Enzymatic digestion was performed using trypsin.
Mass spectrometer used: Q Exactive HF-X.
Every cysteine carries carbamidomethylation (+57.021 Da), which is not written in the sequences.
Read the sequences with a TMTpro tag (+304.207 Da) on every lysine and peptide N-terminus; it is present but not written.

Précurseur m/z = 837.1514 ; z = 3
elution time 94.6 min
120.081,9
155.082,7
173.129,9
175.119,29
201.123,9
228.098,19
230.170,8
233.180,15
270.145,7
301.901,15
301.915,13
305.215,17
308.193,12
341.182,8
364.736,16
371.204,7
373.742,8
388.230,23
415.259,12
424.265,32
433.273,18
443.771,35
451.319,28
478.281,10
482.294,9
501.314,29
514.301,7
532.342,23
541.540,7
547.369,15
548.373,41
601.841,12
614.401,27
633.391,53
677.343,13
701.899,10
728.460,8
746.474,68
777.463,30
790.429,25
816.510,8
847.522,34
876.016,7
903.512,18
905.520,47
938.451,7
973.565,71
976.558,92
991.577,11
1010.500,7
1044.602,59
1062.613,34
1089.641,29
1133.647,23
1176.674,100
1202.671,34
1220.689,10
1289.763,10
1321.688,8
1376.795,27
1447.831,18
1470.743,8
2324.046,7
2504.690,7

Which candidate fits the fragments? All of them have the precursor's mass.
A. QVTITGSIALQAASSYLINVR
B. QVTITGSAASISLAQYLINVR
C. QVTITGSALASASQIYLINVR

Option B, QVTITGSAASISLAQYLINVR. Matched fragment ions of the b and y series: 11 for A, 21 for B and 14 for C.

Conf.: 99%
Annotation: 175.12 = y1; 388.23 = y3; 501.31 = y4; 614.40 = y5; 777.46 = y6; 905.52 = y7; 976.56 = y8; 1089.64 = y9; 1176.67 = y10; 1289.76 = y11; 1376.80 = y12; 1447.83 = y13; 433.27 = b1; 532.34 = b2; 633.39 = b3; 746.47 = b4; 847.52 = b5; 991.58 = b7; 1062.61 = b8; 1133.65 = b9; 1220.69 = b10; 371.20 = y3-NH3; 728.46 = b4-H2O; 973.57 = b7-H2O; 1044.60 = b8-H2O; 1202.67 = b10-H2O; 173.13 = int(VT-CO); 201.12 = int(VT); 415.26 = int(VTIT); 305.22 = whole tag